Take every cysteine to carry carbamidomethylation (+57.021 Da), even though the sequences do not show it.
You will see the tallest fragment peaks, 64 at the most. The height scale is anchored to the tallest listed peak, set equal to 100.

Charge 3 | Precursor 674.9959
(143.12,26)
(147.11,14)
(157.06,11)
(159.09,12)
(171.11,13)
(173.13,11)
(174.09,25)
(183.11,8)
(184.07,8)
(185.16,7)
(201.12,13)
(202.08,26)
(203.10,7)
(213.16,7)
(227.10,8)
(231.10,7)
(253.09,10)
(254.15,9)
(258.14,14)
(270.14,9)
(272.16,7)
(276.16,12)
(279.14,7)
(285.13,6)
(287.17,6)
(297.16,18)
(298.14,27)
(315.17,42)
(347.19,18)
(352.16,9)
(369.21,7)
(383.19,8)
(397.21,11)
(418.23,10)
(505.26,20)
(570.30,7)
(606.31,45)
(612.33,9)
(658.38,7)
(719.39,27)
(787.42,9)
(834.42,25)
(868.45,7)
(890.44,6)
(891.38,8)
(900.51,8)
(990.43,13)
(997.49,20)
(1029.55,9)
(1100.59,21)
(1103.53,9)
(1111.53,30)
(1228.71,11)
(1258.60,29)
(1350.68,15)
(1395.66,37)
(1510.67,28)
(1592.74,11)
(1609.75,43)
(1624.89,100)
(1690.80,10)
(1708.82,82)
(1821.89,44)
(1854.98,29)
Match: NSLVVDHFNYDITSAAEK
How sure: confident
Elemental formula: C89H135N23O31 | From protein: Dolichyl-diphosphooligosaccharide--protein glycosyltransferase subunit WBP1 (SMACR_01348, A0A8S8ZQY6) | Location: 135-152 | Order taken from the database: N1-S2
Peak labels: y15 = 1708.82, y6 = 606.31, y16 = 1821.89, y14 = 1609.75, b3 = 315.17, y12 = 1395.66, y10 = 1111.53, y11 = 1258.60, y13 = 1510.67, y7 = 719.39, b3-NH3 = 298.14, b2 = 202.08, a2 = 174.09, y8 = 834.42, y9 = 997.49, y5 = 505.26, b3-H2O = 297.16, y3 = 347.19, y2-H2O = 258.14, y1 = 147.11, SL internal = 201.12, y2 = 276.16, b4-NH3 = 397.21, SL-CO internal = 173.13, y14-NH3 = 1592.74, DH internal = 253.09, y15-H2O = 1690.80, y4 = 418.23, VDH internal = 352.16, b2-H2O = 184.07, SL-H2O internal = 183.11, LV-CO internal = 185.16, LV internal = 213.16, HF internal = 285.13, a3 = 287.17

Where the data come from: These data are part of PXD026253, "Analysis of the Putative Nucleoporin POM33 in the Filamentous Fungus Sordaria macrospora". Sample source (organism): Sordaria macrospora. The sample: material: mycelium; medium: biomalt maize medium (BMM), liquid; time: 3 days growth; extract: anti-TagRFP-T pulldown, in-gel tryptic digest. Digested with trypsin. The data come from Q Exactive HF. Processing: isotope clusters collapsed and converted to charge 1; other peaks left as measured.